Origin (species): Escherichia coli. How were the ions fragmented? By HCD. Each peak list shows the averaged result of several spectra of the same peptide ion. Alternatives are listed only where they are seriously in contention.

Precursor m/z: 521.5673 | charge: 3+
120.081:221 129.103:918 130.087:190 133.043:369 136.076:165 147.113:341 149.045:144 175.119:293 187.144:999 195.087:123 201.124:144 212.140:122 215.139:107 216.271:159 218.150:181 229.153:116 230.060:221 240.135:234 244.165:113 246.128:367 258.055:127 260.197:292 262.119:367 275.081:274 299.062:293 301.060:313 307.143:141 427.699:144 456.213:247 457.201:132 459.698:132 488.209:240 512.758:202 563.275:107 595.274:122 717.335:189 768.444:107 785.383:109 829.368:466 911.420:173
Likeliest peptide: C(cam)NVTIGHDC(cam)M(ox)IAR [90%]
Modified residues: carbamidomethylation on C1, carbamidomethylation on C9 and oxidation on M10 | Formula: C61H103N21O21S3 | Matched intensity: 25% | Stretches of unproven order: C1-N2, T4-I5, H7-A12
Interpreted peaks:
- y1, 175.119
- y7^2, 459.698
- y8^2, 488.209
- y10^2, 595.274
- b2, 275.081
- y6-64, 717.335
- y7-64^2, 427.699
- y8-64, 911.420
- y8-64^2, 456.213
- y10-64^2, 563.275
- b2-17, 258.055
- a1, 133.043